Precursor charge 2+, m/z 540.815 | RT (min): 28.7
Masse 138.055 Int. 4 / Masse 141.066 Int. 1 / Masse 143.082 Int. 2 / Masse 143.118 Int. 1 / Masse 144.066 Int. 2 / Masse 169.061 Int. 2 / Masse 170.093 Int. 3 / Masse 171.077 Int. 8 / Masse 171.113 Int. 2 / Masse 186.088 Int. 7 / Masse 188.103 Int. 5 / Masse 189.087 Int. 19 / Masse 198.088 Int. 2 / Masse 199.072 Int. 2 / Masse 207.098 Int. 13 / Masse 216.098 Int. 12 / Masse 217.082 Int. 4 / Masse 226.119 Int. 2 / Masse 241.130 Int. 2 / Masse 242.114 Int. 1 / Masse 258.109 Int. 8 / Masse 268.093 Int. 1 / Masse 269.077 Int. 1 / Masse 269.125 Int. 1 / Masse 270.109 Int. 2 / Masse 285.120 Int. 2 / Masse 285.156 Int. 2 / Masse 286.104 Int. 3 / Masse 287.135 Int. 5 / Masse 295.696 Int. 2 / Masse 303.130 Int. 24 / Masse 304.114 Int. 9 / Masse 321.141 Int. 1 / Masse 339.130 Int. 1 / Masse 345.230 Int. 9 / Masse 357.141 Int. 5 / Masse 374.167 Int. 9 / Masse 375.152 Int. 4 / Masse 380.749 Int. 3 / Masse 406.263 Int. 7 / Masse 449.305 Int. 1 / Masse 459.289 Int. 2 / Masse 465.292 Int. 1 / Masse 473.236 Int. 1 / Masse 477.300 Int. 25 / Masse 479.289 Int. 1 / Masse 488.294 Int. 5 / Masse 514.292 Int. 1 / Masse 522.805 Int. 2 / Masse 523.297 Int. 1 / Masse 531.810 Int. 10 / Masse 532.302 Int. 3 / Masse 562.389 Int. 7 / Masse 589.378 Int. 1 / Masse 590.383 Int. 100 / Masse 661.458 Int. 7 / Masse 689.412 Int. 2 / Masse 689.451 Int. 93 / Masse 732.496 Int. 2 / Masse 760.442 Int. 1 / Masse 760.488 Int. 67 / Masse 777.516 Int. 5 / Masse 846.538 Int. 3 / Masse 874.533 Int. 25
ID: [TMTpro]-TALVANTS (secure)
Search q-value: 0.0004
Residues whose order the peaks leave open: T7-S8
Peak assignments:
internal VA-CO: 143.118
internal VA: 171.113
internal AN: 186.088
internal NT-CO: 188.103
y2-H2O: 189.087
internal NT-H2O: 198.088
y2: 207.098
internal NT: 216.098
internal ANT-H2O: 269.125
internal VAN: 285.156
internal ANT: 287.135
y3-H2O: 303.130
y3-NH3: 304.114
y3: 321.141
y4-H2O: 374.167
y4-NH3: 375.152
b1: 406.263
a2: 449.305
b2-H2O: 459.289
y5-H2O: 473.236
b2: 477.300
parent-H2O++: 531.810
parent-NH3++: 532.302
a3: 562.389
b3: 590.383
a4: 661.458
b4: 689.451
a5: 732.496
b5: 760.488
a6: 846.538
b6: 874.533

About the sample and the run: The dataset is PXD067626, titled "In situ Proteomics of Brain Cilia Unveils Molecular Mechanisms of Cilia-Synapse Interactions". The origin of the sample is Mus musculus. Proximity biotinylation with an Arl13b-TurboID knock-in mouse was used to map the proteome of primary cilia in brain and compare it with kidney cilia. Streptavidin-enriched biotinylated proteins from TurboID and control tissues were quantified by multiplexed TMTpro proteomics after high-pH fractionation. Conditions of this sample: extract: streptavidin-enriched biotinylated proteins; fraction: fraction 5. Enzyme: trypsin. Fragmentation method: HCD.